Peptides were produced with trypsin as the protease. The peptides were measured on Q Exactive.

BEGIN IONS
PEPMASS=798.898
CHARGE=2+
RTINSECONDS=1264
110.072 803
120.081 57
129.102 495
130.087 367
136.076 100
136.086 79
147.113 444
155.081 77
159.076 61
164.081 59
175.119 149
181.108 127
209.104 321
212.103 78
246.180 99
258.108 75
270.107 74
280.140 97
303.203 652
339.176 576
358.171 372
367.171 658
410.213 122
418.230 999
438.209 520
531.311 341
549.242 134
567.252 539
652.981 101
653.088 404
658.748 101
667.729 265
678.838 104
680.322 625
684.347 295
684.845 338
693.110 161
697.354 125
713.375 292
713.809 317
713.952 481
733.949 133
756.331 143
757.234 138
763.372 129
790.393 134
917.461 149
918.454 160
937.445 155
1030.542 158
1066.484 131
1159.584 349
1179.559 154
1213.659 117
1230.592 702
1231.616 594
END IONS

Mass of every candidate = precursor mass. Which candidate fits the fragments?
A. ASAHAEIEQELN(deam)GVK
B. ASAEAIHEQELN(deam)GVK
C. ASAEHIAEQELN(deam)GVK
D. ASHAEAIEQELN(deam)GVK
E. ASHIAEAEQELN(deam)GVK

Select A (ASAHAEIEQELN(deam)GVK). Ion matches (b and y): 17 for A, 12 for B, 12 for C, 14 for D and 11 for E.

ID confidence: 99%
Marked peaks: 147.113 is y1+, 246.180 is y2+, 303.203 is y3+, 418.230 is y4+, 531.311 is y5+, 917.461 is y8+, 1030.542 is y9+, 1159.584 is y10+, 684.347 is y12++, 763.372 is y14++, 159.076 is b2+, 367.171 is b4+, 438.209 is b5+, 567.252 is b6+, 937.445 is b9+, 1066.484 is b10+, 1179.559 is b11+, 129.102 is y1-H2O+, 130.087 is y1-NH3+, 212.103 is b3-H2O+, 549.242 is b6-H2O+, 339.176 is a4+, 410.213 is a5+, 790.393 is precursor-NH3++, 181.108 is internal-AH-CO, 209.104 is internal-AH, 258.108 is internal-EQ, 280.140 is internal-AHA, 110.072 is H immonium, 684.845 is y12++ isotope